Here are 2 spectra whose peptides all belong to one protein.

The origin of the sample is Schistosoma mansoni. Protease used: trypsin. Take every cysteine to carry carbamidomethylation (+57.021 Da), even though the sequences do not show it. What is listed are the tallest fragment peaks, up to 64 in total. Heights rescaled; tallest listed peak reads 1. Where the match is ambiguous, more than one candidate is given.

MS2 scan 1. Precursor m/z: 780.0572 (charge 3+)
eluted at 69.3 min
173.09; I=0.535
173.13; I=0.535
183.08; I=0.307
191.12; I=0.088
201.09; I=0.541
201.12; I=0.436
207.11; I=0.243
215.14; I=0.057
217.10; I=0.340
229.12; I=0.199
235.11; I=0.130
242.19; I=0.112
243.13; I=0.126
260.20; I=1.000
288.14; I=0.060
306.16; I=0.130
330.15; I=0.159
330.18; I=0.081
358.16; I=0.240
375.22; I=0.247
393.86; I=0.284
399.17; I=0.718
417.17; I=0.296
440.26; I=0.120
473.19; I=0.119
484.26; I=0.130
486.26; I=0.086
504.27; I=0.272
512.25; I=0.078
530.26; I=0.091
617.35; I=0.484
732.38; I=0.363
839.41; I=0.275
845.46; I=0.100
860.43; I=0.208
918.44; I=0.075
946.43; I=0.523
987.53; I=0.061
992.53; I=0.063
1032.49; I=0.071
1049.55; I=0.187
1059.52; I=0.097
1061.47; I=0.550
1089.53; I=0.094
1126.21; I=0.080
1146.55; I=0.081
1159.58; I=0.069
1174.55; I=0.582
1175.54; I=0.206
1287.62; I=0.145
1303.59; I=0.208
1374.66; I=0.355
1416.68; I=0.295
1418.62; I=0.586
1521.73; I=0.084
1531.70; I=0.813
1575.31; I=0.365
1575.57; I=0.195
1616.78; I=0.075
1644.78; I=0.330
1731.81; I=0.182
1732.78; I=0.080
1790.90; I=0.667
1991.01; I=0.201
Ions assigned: 173.09 is a2 | 183.08 is b2-18 | 201.09 is b2 | 242.19 is y2-18 | 260.20 is y2 | 330.15 is b3-18 | 358.16 is internal DIE | 375.22 is y3 | 417.17 is b4-18 | 473.19 is internal DIED | 486.26 is y4-18 | 504.27 is y4 | 530.26 is b5-18 | 617.35 is y5 | 732.38 is y6 | 839.41 is y14^2 | 845.46 is y7 | 992.53 is y8 | 1049.55 is y9 | 1790.90 is y15 | 1991.01 is y17
Best match: EAFSLIDQNRDGFIDIEDLK
Reliability: secure, 99%

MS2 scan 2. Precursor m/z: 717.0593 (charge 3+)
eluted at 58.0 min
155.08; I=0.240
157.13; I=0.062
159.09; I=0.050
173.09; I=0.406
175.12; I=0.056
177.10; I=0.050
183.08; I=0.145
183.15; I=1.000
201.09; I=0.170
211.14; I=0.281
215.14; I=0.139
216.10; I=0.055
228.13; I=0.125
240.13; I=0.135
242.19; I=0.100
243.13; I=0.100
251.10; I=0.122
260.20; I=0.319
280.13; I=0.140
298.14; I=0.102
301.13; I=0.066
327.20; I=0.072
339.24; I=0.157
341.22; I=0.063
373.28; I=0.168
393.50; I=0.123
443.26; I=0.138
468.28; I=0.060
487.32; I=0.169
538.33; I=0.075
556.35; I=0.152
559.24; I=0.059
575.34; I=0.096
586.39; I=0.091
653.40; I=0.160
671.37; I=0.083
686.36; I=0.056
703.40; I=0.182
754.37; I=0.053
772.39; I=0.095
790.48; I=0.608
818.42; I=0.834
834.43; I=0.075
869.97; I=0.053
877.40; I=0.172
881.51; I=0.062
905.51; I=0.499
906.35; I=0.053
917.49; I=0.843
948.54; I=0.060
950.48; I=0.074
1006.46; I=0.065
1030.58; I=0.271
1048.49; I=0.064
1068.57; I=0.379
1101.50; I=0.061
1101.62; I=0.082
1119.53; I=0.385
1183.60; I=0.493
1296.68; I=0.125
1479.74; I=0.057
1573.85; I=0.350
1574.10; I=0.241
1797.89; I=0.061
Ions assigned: 173.09 is a2 | 183.08 is b2-18 | 183.15 is internal PI-28 | 201.09 is b2 | 211.14 is internal PI | 228.13 is internal NL | 242.19 is y2-18 | 260.20 is y2 | 280.13 is b3-18 | 298.14 is b3 | 327.20 is internal VNL | 339.24 is internal PIK | 341.22 is internal NLI | 373.28 is y3 | 443.26 is internal KEGK | 468.28 is internal PIKE | 487.32 is y4 | 586.39 is y5 | 653.40 is internal PIKEGK | 790.48 is y7 | 869.97 is y15^2 | 905.51 is y8 | 1068.57 is y9 | 1183.60 is y10 | 1296.68 is y11
Best match: EAPIKEGKLDYDGFVNLIK
Reliability: secure, 99%

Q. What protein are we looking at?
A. Myosin regulatory light chain, putative (G4LUD9).

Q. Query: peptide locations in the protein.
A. EAFSLIDQNRDGFIDIEDLK (67-86), EAPIKEGKLDYDGFVNLIK (176-194).

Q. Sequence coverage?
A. Sequence coverage is 20% (39 of 200 residues).